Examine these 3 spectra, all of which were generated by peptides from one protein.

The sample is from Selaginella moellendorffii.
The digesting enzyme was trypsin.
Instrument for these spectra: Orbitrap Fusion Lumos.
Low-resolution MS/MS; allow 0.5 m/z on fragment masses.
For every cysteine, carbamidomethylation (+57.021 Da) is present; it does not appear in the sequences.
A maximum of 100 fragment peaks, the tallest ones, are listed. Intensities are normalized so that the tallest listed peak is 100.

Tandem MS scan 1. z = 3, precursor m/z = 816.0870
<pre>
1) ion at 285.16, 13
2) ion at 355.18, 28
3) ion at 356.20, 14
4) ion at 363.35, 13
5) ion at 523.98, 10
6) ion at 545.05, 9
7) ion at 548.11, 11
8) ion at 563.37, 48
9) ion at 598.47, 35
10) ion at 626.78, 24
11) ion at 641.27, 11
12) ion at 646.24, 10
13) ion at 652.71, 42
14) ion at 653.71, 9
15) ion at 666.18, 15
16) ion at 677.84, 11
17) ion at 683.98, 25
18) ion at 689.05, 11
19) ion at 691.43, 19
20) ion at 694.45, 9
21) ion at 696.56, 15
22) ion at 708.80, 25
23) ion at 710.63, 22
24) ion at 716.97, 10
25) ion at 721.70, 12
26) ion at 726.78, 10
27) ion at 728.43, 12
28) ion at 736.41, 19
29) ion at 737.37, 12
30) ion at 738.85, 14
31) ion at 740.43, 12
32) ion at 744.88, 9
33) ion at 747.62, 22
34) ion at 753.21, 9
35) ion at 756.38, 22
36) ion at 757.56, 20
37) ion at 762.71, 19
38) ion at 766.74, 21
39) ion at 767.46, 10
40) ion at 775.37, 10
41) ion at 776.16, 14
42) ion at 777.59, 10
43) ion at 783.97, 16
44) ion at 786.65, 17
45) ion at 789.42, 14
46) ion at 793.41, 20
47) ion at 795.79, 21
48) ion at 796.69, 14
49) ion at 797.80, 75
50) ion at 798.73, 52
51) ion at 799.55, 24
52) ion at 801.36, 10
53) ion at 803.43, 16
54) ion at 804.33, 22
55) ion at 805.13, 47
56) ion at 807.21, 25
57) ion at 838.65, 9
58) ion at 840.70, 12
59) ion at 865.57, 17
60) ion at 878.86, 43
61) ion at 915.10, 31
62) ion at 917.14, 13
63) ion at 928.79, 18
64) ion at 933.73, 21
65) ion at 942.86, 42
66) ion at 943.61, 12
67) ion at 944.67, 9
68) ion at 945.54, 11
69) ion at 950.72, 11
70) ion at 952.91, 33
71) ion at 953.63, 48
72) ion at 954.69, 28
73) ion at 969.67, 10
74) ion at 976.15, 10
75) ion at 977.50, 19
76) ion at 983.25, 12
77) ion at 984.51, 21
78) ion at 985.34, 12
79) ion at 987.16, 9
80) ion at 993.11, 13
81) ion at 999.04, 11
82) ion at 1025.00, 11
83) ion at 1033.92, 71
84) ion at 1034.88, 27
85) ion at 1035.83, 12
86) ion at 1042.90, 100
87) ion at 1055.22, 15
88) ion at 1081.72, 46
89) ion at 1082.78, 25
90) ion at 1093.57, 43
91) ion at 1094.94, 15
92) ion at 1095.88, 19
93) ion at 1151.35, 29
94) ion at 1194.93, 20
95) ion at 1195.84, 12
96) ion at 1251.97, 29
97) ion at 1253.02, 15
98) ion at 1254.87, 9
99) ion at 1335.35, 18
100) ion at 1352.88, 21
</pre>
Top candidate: SHAEGLLSSLVTGLQDFQTVTDK
Certainty: 99%
What each peak is: y3 at 363.35, y5 at 563.37, y6 at 691.43, y7 at 838.65, y8 at 953.63, y9 at 1081.72, y10 at 1194.93, y12 at 1352.88, y13++ at 726.78, y18++ at 983.25, b11++ at 548.11, b12++ at 598.47, b15++ at 747.62, b16++ at 805.13, b17++ at 878.86, b18++ at 942.86, b19++ at 993.11, b20++ at 1042.90, b8-H2O at 777.59, b20-H2O++ at 1033.92, y8 isotope at 954.69, y9 isotope at 1082.78

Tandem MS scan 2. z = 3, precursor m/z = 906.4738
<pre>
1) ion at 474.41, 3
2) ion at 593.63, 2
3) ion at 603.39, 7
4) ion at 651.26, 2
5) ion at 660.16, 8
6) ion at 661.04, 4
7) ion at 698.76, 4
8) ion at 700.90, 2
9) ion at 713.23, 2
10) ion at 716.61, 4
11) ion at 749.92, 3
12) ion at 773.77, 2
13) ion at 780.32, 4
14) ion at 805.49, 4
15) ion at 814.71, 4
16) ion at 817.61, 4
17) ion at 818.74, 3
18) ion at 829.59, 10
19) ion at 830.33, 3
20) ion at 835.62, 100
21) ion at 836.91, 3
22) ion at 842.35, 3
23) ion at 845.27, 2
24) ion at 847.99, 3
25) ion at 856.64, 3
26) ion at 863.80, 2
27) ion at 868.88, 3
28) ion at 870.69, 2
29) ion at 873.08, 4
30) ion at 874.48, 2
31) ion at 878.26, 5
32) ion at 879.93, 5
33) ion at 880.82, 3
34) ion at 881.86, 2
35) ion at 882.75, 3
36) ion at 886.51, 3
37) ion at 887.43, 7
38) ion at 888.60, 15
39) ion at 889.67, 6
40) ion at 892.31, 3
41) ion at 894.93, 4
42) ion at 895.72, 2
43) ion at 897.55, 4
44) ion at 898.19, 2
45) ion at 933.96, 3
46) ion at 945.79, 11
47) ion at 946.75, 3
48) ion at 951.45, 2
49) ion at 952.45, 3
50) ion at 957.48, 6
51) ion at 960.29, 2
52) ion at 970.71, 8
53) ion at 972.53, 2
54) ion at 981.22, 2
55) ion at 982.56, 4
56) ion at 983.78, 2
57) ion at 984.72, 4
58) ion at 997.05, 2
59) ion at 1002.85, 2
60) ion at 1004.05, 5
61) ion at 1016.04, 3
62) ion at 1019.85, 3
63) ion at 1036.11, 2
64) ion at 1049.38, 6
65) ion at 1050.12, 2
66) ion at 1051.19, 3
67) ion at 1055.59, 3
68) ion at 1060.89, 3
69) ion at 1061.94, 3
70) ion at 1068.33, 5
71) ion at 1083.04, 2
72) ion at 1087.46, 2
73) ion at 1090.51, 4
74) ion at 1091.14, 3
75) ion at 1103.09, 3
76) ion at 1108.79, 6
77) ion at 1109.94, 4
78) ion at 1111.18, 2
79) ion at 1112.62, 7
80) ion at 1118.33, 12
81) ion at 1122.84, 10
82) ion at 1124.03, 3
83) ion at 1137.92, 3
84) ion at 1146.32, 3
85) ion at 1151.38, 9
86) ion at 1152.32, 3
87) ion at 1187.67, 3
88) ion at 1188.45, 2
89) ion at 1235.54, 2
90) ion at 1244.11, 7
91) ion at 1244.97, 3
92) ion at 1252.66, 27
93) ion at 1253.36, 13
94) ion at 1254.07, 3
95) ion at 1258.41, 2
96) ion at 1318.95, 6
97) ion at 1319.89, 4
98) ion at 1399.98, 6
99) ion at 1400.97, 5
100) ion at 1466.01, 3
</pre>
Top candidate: TIPLEIM(ox)VDGDKAPIYGATLEELGR
Certainty: 99%
What each peak is: y4 at 474.41, y6 at 716.61, y7 at 817.61, y8 at 888.60, y9 at 945.79, y10 at 1108.79, y12 at 1318.95, b7 at 814.71, b13 at 1399.98, b21++ at 1122.84, y8 isotope at 889.67, y9 isotope at 946.75, y10 isotope at 1109.94, y12 isotope at 1319.89, b13 isotope at 1400.97

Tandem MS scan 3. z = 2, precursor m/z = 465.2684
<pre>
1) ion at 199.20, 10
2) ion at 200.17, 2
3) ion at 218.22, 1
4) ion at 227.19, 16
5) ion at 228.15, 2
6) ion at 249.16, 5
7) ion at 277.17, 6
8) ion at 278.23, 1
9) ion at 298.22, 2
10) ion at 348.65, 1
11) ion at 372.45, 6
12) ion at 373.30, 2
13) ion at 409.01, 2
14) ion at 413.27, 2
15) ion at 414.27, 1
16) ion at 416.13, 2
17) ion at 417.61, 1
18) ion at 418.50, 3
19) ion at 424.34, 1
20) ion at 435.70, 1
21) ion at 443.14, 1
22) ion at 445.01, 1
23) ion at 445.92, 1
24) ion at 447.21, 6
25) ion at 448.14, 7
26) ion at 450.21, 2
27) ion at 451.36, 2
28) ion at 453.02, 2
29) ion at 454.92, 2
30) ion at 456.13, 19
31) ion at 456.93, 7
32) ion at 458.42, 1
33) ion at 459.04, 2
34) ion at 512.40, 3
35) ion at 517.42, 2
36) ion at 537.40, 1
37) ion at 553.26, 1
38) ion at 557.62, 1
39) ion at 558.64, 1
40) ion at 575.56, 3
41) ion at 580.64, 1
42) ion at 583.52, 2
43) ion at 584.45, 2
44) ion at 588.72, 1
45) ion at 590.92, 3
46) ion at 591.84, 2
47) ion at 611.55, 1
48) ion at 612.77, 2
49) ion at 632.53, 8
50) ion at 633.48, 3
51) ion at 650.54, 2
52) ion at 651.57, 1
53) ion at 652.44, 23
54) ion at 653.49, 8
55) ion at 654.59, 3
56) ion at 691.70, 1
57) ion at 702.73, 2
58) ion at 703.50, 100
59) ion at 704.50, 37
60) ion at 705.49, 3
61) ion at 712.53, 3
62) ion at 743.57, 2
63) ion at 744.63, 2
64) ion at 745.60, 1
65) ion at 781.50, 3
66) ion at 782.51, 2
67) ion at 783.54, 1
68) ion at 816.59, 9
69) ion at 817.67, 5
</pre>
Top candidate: ILADVAEAK
Certainty: 99%
What each peak is: y4 at 418.50, y6 at 632.53, y7 at 703.50, y8 at 816.59, y8++ at 409.01, b2 at 227.19, b3 at 298.22, b5 at 512.40, b7 at 712.53, a2 at 199.20, precursor-H2O++ at 456.13, y6 isotope at 633.48, y7 isotope at 704.50, y8 isotope at 817.67

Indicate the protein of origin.
peptidylprolyl isomerase (SELMODRAFT_413851, D8RQF0).

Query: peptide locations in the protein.
ILADVAEAK (425-433), SHAEGLLSSLVTGLQDFQTVTDK (435-457), TIPLEIMVDGDKAPIYGATLEELGR (579-603).

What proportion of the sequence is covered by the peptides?
57 of 643 residues, which is 9%.